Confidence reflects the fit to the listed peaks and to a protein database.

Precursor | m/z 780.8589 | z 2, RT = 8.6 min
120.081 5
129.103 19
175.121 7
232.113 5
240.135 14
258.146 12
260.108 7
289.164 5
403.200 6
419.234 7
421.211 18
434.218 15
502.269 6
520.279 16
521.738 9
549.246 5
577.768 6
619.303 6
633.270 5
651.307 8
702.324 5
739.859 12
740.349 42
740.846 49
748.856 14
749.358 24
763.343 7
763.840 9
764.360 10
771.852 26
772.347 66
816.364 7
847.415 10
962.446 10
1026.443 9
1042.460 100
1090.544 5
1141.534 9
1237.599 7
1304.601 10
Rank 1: QMFKDM[+15.9949]SKDMQR
Posterior probability: 0.99
Modifications: oxidation on M6 | Error: +8.8 ppm | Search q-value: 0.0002 | Taxon: Acididesulfobacillus acetoxydans | Precursor neutral mass: 1559.703 Da
Matched peaks: 120.081 F immonium, 175.121 y1, 232.113 a2, 260.108 b2, 434.218 y3, 549.246 y4, 577.768 y9^2, 619.303 y10-64^2, 633.270 b5-17, 651.307 y10^2, 748.856 p-64^2, 749.358 p-64^2 iso1, 764.360 y6, 771.852 p-18^2, 772.347 p-17^2, 847.415 y7-64, 962.446 y8-64, 1026.443 y8, 1237.599 y10-64
Probable co-eluting peptide: EKYVPEGGPSGGDGGR [z=2] - 258.146 b2, 289.164 y3, 421.211 b3, 520.279 b4, 702.324 y8, 816.364 y10, 1042.460 y12, 1141.534 y13

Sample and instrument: Species of origin: Acididesulfobacillus acetoxydans. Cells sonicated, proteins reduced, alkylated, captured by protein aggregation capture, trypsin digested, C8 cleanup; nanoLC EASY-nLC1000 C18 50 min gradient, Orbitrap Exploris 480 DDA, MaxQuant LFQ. Sample details: strain: DSM 29876; material: cells; medium: anoxic basal medium with glycerol and yeast extract; time: mid-exponential phase; treatment: sulfate as electron acceptor (20 mM sulfate). Proteins were digested with trypsin. Instrument = Orbitrap Exploris 480; fragmentation = HCD.